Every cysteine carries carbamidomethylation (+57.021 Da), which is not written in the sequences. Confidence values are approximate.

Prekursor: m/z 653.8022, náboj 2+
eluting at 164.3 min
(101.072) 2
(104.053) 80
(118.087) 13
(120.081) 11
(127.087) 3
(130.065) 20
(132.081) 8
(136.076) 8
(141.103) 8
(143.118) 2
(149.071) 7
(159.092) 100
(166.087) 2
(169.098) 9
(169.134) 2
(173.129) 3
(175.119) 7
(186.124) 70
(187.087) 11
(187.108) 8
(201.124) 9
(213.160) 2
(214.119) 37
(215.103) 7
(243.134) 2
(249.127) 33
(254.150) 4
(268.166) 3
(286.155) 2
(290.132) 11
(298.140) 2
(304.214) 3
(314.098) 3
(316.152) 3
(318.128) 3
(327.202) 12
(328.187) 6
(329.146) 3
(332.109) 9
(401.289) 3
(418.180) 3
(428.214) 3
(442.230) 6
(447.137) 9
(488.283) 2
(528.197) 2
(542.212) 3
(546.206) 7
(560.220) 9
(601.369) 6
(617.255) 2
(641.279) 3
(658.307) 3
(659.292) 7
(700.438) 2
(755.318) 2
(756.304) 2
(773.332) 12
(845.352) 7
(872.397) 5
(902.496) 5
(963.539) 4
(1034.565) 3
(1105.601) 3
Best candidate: NVLDSEDVWMV
Confidence in the match: confident
Elemental formula: C57H87N13O20S
Theoretical neutral mass: 1305.5911 Da
Matched intensity: 69%
Organism: Homo sapiens
Precursor neutral mass: 1305.590 Da
Cleavage: one end was not made by the enzyme
Identified fragments: 104.053 immonium M, 118.087 y1, 159.092 immonium W, 186.124 a2, 187.108 int(DV-CO), 213.160 int(VL), 214.119 b2, 215.103 int(DV), 249.127 y2, 286.155 int(VW), 290.132 int(WM-CO), 298.140 int(LDS-H2O), 314.098 int(DSE-H2O), 316.152 int(LDS), 318.128 int(WM), 327.202 b3, 328.187 int(VLD), 332.109 int(DSE), 442.230 b4, 447.137 int(DSED), 641.279 b6-NH3, 658.307 b6, 755.318 b7-H2O, 756.304 b7-NH3, 773.332 b7, 872.397 b8

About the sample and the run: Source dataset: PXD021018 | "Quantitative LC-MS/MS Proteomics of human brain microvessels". Species of origin: Homo sapiens. Experimental condition: material: brain microvessels; extract: tryptic peptides (FASP). Protease: trypsin. MS2 spectra: HCD, acquired on Q Exactive HF.